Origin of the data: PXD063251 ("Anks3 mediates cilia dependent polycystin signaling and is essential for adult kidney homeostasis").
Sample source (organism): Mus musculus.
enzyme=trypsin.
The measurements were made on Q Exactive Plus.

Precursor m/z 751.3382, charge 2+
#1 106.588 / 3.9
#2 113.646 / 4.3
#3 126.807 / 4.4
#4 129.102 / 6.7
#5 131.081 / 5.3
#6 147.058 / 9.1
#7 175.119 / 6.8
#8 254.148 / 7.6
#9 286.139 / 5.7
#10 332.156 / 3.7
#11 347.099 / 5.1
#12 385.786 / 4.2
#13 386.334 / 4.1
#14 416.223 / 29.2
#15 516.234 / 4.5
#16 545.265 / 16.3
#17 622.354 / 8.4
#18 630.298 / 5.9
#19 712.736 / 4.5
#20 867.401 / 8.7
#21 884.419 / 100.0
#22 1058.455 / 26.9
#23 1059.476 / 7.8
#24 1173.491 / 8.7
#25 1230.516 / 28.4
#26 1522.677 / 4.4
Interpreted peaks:
175.12 y1 +R
416.22 y4 +GPS
545.27 y5 +E
884.42 y8 +PNQ
1058.46 y9 +C[Propionamide]
1173.49 y10 +D
1230.52 y11 +G
867.40 y8-NH3
254.15 b3-H2O
131.08 a2
286.14 int(LGD)
347.10 int(GDC[Propionamide])
Proposed sequence: ASLGDC[Propionamide]PNQEGPSR, strong
Modified residues: propionamide on C6; Mass error: -0.6 ppm; Bonds covered: 7 of 13; Observed mass: 1500.662 Da; Stretches of unproven order: A1-L3, P7-Q9, G11-S13